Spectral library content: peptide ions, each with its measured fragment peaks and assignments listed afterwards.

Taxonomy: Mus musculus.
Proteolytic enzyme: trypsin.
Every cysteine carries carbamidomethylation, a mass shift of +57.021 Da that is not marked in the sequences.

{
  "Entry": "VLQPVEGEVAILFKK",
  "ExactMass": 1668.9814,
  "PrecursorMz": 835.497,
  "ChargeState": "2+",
  "productMz": [101.071, 1329.780, 185.165, 129.102, 213.160, 720.915, 665.893, 169.133, 665.395, 1133.654, 341.218, 720.412, 197.128, 120.081, 1004.619, 147.113, 682.339, 175.119, 242.150, 535.361, 136.076, 795.421, 326.171, 110.072, 970.546, 719.481, 275.207, 804.898, 232.140, 276.172, 908.506, 611.310, 422.275, 130.086, 155.081, 512.233, 1059.578, 1232.748, 818.566, 796.411, 127.087, 159.091, 201.122, 186.123, 648.444, 608.299, 994.500, 636.291, 226.118, 1055.568, 599.302, 280.164, 230.114, 277.118, 795.891, 345.223, 993.504, 102.055, 826.917, 966.466, 185.091, 486.220, 1115.642, 969.528],
  "RelativeIntensity": [100, 95, 64, 50, 50, 44, 33, 33, 32, 30, 29, 29, 27, 26, 23, 22, 22, 21, 19, 19, 18, 17, 15, 14, 13, 12, 12, 12, 12, 11, 11, 11, 10, 10, 10, 10, 10, 9, 9, 9, 9, 7, 7, 7, 7, 7, 7, 6, 6, 6, 6, 6, 6, 6, 6, 6, 6, 6, 5, 5, 5, 5, 5, 5],
  "assignment": ["imm. Q", "y12", "a2", "y1-H2O", "b2", "y13-NH3^2+", "y12^2+ 13C", "int. PV-CO", "y12^2+", "y10", "b3", "y13-H2O^2+", "int. PV", "imm. F", "y9", "y1", "", "", "int. LQ", "y4", "", "", "int. PVE", "", "", "y6", "y2", "", "", "int. FK", "", "", "y3", "y1-NH3", "", "int. PVEGE", "", "", "", "", "", "", "", "", "y5", "", "", "", "int. QP", "", "", "", "", "", "", "", "", "imm. E", "", "", "", "", "y10-H2O", ""]
}
How sure: firm

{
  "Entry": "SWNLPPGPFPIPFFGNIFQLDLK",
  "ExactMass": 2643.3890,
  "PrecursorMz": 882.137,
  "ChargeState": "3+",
  "productMz": [356.182, 274.118, 388.160, 706.389, 469.266, 227.139, 1438.783, 1032.016, 1072.578, 120.081, 496.254, 678.398, 217.133, 763.438, 996.496, 260.196, 245.127, 1088.550, 719.889, 229.117, 1031.519, 246.124, 129.102, 1047.575, 995.993, 501.246, 1194.634, 360.167, 200.139, 1439.759, 583.350, 228.135, 824.385, 375.223, 201.123, 183.149, 300.154, 136.076, 175.119, 1088.057, 102.055, 582.349, 147.113, 1032.500, 1421.745, 561.297, 276.133, 1195.656, 823.889, 768.365, 468.262, 832.401, 691.373, 938.474, 130.086, 951.502, 488.306, 563.255, 616.362, 1353.731, 987.476, 1004.500, 752.378, 473.253],
  "RelativeIntensity": [100, 90, 85, 81, 65, 65, 48, 46, 45, 41, 39, 39, 37, 34, 33, 31, 31, 30, 29, 28, 25, 25, 24, 23, 23, 22, 21, 21, 20, 20, 20, 20, 19, 18, 18, 18, 18, 17, 17, 17, 17, 17, 15, 15, 15, 14, 14, 14, 14, 14, 13, 13, 13, 12, 12, 12, 12, 11, 11, 11, 11, 11, 11, 11],
  "assignment": ["", "b2", "b3", "", "", "", "y12", "", "y19^2+", "imm. F", "int. PPGPF", "", "", "y6", "b9", "y2", "", "", "y12^2+", "", "", "a2", "y1-H2O", "y9", "", "b4", "y10", "a3", "", "", "", "", "", "y3", "", "", "", "", "", "", "", "", "y1", "", "y12-NH3", "", "", "", "", "", "", "b8-NH3", "", "", "y1-NH3", "", "y4", "", "y5", "", "", "", "b7", "a4"]
}
How sure: firm